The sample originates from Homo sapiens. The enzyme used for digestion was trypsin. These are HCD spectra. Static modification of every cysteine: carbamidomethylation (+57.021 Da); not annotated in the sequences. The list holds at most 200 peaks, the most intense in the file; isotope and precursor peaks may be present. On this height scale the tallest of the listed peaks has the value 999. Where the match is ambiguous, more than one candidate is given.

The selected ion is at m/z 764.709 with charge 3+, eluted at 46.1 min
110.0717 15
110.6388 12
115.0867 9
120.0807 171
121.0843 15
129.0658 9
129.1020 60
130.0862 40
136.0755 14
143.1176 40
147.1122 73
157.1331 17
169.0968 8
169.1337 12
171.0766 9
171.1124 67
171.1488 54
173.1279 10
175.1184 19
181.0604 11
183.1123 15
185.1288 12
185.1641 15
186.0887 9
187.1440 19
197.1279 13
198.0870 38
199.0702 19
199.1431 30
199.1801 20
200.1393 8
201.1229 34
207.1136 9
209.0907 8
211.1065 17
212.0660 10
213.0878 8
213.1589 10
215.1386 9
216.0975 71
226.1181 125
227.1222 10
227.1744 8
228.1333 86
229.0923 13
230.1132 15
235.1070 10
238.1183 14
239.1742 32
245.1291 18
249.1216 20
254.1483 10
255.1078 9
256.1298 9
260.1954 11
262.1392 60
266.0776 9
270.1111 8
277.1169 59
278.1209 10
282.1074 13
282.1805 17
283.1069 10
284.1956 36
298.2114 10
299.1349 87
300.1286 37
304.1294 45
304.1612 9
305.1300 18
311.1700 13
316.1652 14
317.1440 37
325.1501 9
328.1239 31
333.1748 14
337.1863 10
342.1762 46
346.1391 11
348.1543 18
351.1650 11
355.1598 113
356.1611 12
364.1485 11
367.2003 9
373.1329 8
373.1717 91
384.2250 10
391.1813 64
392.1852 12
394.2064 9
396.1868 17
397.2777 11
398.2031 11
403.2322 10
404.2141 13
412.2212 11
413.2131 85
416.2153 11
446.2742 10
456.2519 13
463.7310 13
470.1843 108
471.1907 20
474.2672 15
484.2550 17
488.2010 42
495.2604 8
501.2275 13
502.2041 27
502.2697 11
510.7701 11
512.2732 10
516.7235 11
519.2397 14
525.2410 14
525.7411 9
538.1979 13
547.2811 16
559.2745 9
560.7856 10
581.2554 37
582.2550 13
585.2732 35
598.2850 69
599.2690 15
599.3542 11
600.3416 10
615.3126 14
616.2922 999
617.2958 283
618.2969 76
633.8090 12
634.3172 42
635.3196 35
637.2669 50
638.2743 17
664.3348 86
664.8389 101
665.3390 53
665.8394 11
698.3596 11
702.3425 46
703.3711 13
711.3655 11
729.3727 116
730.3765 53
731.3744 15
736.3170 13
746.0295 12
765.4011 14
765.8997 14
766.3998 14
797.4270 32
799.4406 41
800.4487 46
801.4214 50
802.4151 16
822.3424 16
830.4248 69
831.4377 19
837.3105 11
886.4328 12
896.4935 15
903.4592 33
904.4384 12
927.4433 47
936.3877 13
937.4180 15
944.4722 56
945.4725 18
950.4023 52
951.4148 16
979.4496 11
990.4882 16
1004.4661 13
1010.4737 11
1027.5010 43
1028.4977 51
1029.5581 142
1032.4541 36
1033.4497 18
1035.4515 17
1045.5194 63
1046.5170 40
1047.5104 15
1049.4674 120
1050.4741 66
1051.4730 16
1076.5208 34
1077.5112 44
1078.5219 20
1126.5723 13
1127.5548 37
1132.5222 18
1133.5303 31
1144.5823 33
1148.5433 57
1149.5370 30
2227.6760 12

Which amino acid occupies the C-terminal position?
That is lysine (K).

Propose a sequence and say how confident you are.
[Carbamyl]-INTACFEAVVVTNTIPQDEK
Confidence in the match: 0.95

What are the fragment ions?
120.0807 F immonium
121.0843 F immonium+i
129.1020 a1
130.0862 y1-NH3
143.1176 int. AV-CO
147.1122 y1
171.1124 int. AV
171.1488 int. VV-CO
173.1279 int. VT-CO
183.1123 int. VT-H2O
187.1440 int. TI-CO
197.1279 int. TI-H2O
198.0870 int. NT-H2O
199.1431 int. VV
201.1229 int. VT
215.1386 int. TI
216.0975 int. NT
226.1181 int. PQ
227.1222 int. PQ+i
249.1216 int. FE-CO
277.1169 int. FE
278.1209 int. FE+i
298.2114 int. VVV
299.1349 int. TNT-H2O
317.1440 int. TNT
348.1543 int. FEA
355.1598 b3-NH3
356.1611 b3-NH3+i
373.1329 int. QDE
373.1717 y3-H2O
391.1813 y3
392.1852 y3+i
416.2153 int. VTNT
463.7310 y8-H2O²⁺
470.1843 int. PQDE
471.1907 int. PQDE+i
501.2275 y4-H2O
519.2397 y4
598.2850 y5-H2O
599.2690 y5-NH3
616.2922 y5
617.2958 y5+i
618.2969 y5+2i
711.3655 y6-H2O
729.3727 y6
730.3765 y6+i
731.3744 y6+2i
830.4248 y7
927.4433 y8-NH3
944.4722 y8
945.4725 y8+i
950.4023 b8
1027.5010 y9-H2O
1028.4977 y9-NH3
1032.4541 b9-NH3
1033.4497 b9-NH3+i
1045.5194 y9
1046.5170 y9+i
1049.4674 b9
1050.4741 b9+i
1051.4730 b9+2i
1126.5723 y10-H2O
1127.5548 y10-NH3
1144.5823 y10
1148.5433 b10
1149.5370 b10+i